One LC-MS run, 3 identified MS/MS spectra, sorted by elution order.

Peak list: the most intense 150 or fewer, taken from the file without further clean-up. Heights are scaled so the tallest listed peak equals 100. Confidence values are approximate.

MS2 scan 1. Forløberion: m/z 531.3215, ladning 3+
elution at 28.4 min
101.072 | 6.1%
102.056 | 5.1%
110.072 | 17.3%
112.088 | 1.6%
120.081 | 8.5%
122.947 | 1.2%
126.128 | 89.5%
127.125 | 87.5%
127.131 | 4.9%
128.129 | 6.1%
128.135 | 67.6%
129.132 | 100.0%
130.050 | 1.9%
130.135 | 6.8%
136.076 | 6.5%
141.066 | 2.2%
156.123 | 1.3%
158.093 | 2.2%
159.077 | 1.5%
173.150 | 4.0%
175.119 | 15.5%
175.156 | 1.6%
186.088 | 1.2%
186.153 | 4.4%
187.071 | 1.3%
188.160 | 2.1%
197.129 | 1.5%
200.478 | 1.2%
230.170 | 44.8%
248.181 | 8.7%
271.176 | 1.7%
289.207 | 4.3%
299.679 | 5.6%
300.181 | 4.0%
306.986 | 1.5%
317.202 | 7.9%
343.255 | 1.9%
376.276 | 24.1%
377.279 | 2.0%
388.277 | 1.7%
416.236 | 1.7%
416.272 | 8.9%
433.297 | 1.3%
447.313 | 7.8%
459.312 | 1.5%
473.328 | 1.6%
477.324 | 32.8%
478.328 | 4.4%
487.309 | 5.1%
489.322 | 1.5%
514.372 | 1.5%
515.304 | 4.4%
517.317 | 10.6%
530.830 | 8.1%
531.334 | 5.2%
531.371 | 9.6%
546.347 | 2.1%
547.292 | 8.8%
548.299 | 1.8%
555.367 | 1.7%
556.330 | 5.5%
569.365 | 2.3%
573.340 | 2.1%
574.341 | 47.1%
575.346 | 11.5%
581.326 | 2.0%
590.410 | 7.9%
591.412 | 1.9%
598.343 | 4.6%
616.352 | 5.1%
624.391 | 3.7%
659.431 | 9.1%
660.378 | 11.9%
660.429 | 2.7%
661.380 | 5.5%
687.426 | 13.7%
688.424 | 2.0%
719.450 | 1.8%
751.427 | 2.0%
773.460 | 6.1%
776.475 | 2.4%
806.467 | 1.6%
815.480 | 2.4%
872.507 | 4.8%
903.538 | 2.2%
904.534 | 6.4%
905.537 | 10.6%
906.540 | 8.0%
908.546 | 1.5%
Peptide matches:
- [TMT6plex]-SVTGIQGELTK[TMT6plex] picked at isotope +1: 0.99
Annotated peaks: 101.07: Imm-Q | 102.06: Imm-E | 126.13: reporter | 127.13: reporter | 127.13: reporter | 128.13: reporter | 128.14: reporter | 129.13: reporter | 130.14: reporter | 141.07: TG-H2O internal | 158.09: QG-CO internal | 159.08: TG internal | 186.09: QG internal | 187.07: GE internal | 230.17: tag ion | 289.21: a1 | 317.20: b1 | 376.28: y1 | 377.28: y1 M+1 | 388.28: a2 | 416.27: b2 | 459.31: y2-H2O | 477.32: y2 | 478.33: y2 M+1 | 489.32: a3 | 517.32: b3 | 546.35: a4 | 556.33: b4-H2O | 574.34: b4 | 575.35: b4 M+1 | 590.41: y3 | 591.41: y3 M+1 | 659.43: a5 | 660.43: a5 M+1 | 687.43: b5 | 688.42: b5 M+1 | 719.45: y4 | 776.48: y5 | 815.48: b6 | 872.51: b7 | 904.53: y6 | 905.54: y6 M+1 | 906.54: y6 M+2

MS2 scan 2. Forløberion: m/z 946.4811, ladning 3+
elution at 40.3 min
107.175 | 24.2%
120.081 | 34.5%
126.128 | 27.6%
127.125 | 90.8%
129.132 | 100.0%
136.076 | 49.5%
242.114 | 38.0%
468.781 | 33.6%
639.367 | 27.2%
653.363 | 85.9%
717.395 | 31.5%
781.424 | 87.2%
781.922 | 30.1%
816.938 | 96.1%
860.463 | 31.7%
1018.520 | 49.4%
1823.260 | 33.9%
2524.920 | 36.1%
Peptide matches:
- [TMT6plex]-GEYK[TMT6plex]PSGQAGQASTQSLFTASYT: 0.90
Annotated peaks: 120.08: Imm-F | 126.13: reporter | 127.13: reporter | 129.13: reporter | 136.08: Imm-Y | 242.11: PSG internal | 468.78: b4 2+ | 653.36: b8 2+ | 717.40: b10 2+ | 781.42: b11 2+ | 781.92: b11 2+ M+1 | 816.94: b12 2+ | 860.46: b13 2+ | 1018.52: b16 2+

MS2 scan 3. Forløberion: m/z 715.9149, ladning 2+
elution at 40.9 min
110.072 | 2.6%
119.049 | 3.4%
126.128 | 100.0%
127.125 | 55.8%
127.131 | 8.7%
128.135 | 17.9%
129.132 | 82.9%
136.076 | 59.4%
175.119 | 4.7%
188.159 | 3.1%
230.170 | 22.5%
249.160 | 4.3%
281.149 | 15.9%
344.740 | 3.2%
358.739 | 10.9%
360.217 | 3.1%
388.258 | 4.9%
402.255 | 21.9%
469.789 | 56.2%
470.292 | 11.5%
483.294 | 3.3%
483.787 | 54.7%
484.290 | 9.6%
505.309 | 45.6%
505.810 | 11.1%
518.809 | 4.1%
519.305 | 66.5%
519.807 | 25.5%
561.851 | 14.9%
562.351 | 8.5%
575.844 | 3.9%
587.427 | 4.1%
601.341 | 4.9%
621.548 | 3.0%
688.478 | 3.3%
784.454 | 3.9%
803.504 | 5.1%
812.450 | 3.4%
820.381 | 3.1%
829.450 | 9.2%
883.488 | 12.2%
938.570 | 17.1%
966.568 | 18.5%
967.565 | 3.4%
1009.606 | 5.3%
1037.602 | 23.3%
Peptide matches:
- [TMT6plex]-K[TMT6plex]ESYAIYV: 0.95
Annotated peaks: 126.13: reporter | 127.13: reporter | 127.13: reporter | 128.14: reporter | 129.13: reporter | 136.08: Imm-Y | 230.17: tag ion | 281.15: y2 | 483.79: b4 2+ | 484.29: b4 2+ M+1 | 519.31: b5 2+ | 519.81: b5 2+ M+1 | 575.84: b6 2+ | 587.43: b1 | 688.48: a2 | 803.50: b3 | 938.57: a4 | 966.57: b4 | 967.57: b4 M+1 | 1009.61: a5 | 1037.60: b5

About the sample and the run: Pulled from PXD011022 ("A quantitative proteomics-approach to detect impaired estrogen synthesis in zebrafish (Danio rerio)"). Species: Danio rerio. Conditions of this sample: material: testis; time: 21 days exposure. Proteins were proteolysed with trypsin. Spectra were acquired on Q Exactive.